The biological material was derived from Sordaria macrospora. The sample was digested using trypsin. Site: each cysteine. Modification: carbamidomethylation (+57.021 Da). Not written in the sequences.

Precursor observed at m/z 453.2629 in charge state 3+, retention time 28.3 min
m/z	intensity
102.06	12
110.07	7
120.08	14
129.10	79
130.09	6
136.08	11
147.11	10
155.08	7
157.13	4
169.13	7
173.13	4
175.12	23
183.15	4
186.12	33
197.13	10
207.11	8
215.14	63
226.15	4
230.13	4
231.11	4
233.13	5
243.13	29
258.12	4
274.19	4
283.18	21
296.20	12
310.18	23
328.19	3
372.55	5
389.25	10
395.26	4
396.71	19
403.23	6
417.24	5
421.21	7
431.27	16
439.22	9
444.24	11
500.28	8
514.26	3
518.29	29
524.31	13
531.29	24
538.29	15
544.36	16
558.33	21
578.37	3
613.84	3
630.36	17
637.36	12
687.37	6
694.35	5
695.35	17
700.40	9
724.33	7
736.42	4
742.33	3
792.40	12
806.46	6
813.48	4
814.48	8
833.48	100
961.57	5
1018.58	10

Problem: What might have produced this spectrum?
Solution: IEPGKPVVVEYK (99%)

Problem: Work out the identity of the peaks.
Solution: {"147.11": "y1", "310.18": "y2", "439.22": "y3", "538.29": "y4", "637.36": "y5", "736.42": "y6", "833.48": "y7", "417.24": "y7²⁺", "961.57": "y8", "1018.58": "y9", "558.33": "y10²⁺", "372.55": "y10³⁺", "243.13": "b2", "129.10": "y1-H2O", "130.09": "y1-NH3", "421.21": "y3-H2O", "613.84": "y11-H2O²⁺", "215.14": "a2", "283.18": "PGK internal", "296.20": "PVV internal", "328.19": "VVE internal", "395.26": "PVVV internal", "524.31": "PVVVE internal", "578.37": "PGKPVV internal", "687.37": "PVVVEY internal", "102.06": "imm. E", "136.08": "imm. Y"}